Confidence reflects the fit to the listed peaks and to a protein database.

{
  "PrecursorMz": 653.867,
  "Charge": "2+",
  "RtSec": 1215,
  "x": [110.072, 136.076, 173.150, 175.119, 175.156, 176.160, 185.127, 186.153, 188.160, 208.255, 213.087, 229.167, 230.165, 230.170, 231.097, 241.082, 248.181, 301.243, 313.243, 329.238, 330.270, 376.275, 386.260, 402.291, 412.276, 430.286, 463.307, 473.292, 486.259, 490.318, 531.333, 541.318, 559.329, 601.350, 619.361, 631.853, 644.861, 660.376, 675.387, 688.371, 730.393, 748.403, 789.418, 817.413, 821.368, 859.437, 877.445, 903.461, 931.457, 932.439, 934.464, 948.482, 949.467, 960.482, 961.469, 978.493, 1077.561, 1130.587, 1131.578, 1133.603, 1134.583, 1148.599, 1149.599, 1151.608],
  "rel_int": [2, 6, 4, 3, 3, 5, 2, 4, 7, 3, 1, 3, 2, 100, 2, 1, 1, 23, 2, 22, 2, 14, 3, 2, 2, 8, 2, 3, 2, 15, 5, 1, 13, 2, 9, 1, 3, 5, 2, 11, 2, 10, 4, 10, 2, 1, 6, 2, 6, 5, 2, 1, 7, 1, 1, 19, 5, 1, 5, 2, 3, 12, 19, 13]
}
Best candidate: (+229.16)-VTEEENK(+229.16), 0.99
Mods: a TMT 6/10/11-plex tag on the N-terminus and a TMT 6/10/11-plex tag on K7
Formula: C50[13C]8H97N11[15N]2O20
Calculated monoisotopic mass: 1305.7182 Da
Matched intensity: 69%
Bond coverage: 6 of 6
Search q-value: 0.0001
Measured neutral mass: 1305.719 Da
Stretches of unproven order: none
Assigned peaks: 376.275 (y1 +K(+229.16)), 490.318 (y2 +N), 619.361 (y3 +E), 748.403 (y4 +E), 877.445 (y5 +E), 978.493 (y6 +T), 329.238 (b1 +(+229.16)-V), 430.286 (b2 +T), 559.329 (b3 +E), 688.371 (b4 +E), 817.413 (b5 +E), 931.457 (b6 +N), 473.292 (y2-NH3), 601.350 (y3-H2O), 730.393 (y4-H2O), 859.437 (y5-H2O), 960.482 (y6-H2O), 961.469 (y6-NH3), 412.276 (b2-H2O), 541.318 (b3-H2O), 301.243 (a1), 402.291 (a2), 531.333 (a3), 660.376 (a4), 789.418 (a5), 903.461 (a6), 644.861 (p-H2O++), 213.087 (internal TE-H2O), 231.097 (internal TE), 230.170 (intact tag)

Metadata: Sampled organism(s): Homo sapiens. Recorded for this sample: run type: fraction series; material: cells; fraction: 1. The proteins had been digested by trypsin. The spectra come from Q Exactive HF, and fragmentation was by HCD.